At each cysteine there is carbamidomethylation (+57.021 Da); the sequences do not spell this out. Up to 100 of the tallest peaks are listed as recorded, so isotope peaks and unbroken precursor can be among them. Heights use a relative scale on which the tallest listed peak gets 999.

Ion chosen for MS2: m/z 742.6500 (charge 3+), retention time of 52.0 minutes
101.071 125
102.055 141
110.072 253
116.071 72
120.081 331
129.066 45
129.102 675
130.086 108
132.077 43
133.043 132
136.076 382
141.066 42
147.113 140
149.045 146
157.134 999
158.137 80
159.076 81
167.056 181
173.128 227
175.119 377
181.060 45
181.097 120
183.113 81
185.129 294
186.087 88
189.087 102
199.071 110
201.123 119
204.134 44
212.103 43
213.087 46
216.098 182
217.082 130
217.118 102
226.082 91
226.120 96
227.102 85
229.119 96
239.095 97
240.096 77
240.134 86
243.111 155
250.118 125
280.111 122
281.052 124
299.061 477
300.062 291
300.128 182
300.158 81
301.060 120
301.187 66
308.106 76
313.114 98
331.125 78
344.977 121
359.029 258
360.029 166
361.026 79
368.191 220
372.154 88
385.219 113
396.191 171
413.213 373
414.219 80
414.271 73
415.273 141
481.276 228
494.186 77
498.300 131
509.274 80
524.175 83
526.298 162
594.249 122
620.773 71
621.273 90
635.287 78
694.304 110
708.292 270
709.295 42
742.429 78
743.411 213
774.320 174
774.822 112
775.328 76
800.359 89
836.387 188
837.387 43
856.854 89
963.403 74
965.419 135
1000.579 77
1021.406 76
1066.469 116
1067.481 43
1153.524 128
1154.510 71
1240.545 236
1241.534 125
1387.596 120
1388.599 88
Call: ALDTN(deam)YCFSSTEKNCCVR 0.55 / ALDTNYCFSSTEKNCCVR picked at isotope +1 0.45
Protein: Transforming growth factor beta-1 proprotein (TGFB1, P01137) | Protein's organism: Homo sapiens | Precursor neutral mass: 2224.928 Da
Identified fragments for the leading candidate:
  102.055 Imm-E
  120.081 Imm-F
  133.043 Imm-C(cam)
  136.076 Imm-Y
  157.134 a2
  158.137 a2 M+1
  175.119 y1
  185.129 b2
  300.158 b3
  594.249 y4
  620.773 y10++
  621.273 y10++ M+1
  694.304 y11++
  708.292 y5
  709.295 y5 M+1
  774.320 y12++
  774.822 y12++ M+1
  775.328 y12++ M+2
  836.387 y6
  837.387 y6 M+1
  965.419 y7
  1021.406 y16++
  1066.469 y8
  1067.481 y8 M+1
  1153.524 y9
  1240.545 y10
  1387.596 y11
  1388.599 y11 M+1

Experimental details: Sampled organism(s): Homo sapiens. Sample details: material: peripheral blood mononuclear cells; treatment: inflammatory stimulation; extract: cytoplasmic protein fraction; method: Q Exactive, shotgun LC-MS/MS. Proteins were proteolysed with trypsin. The fragments were produced by HCD.